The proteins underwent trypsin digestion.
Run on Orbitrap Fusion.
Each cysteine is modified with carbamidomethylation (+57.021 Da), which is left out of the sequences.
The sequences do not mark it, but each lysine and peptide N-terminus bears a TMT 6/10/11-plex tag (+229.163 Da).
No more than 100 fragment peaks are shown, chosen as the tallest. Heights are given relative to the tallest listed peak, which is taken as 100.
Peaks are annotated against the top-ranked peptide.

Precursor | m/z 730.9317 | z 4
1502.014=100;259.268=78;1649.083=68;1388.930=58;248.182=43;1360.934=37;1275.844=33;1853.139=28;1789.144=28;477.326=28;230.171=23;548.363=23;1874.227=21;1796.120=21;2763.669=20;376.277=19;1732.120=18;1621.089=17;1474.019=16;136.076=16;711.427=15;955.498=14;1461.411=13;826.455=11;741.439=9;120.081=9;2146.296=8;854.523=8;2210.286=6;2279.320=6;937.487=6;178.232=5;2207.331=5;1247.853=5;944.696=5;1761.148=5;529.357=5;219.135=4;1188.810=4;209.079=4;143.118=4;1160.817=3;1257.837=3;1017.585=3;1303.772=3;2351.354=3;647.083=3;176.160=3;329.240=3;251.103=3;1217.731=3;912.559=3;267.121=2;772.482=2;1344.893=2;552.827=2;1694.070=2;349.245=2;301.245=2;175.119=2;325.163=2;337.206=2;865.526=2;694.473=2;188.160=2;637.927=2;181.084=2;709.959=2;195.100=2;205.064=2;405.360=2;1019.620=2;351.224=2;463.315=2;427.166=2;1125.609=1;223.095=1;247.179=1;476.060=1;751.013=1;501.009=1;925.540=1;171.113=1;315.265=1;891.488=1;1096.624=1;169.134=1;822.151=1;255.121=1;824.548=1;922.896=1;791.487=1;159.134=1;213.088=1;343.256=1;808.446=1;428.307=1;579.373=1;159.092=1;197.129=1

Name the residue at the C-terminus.
Lysine, i.e. K.

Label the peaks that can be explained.
376.277	y1
477.326	y2
548.363	y3
711.427	y4
826.455	y5
955.498	y6
1125.609	y8
944.696	b2
1188.810	b4
1275.844	b5
1388.930	b6
1502.014	b7
1649.083	b8
1796.120	b9
1853.139	b10
2210.286	b13
808.446	y5-H2O
937.487	y6-H2O
1257.837	b5-H2O
1732.120	b9-CH4SO
1789.144	b10-CH4SO
2146.296	b13-CH4SO
1160.817	a4
1247.853	a5
1360.934	a6
1474.019	a7
1621.089	a8
143.118	int. GI-CO
171.113	int. GI
205.064	int. M(ox)G
120.081	imm F
136.076	imm Y
230.171	whole tag

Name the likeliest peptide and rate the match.
KKPFSILFM(ox)GIEDYATK
How sure: 99%
Close rivals: none

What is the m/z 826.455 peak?
The ion at m/z 826.455 is y5, corresponding to the last 5 residues (DYATK), charge 1+.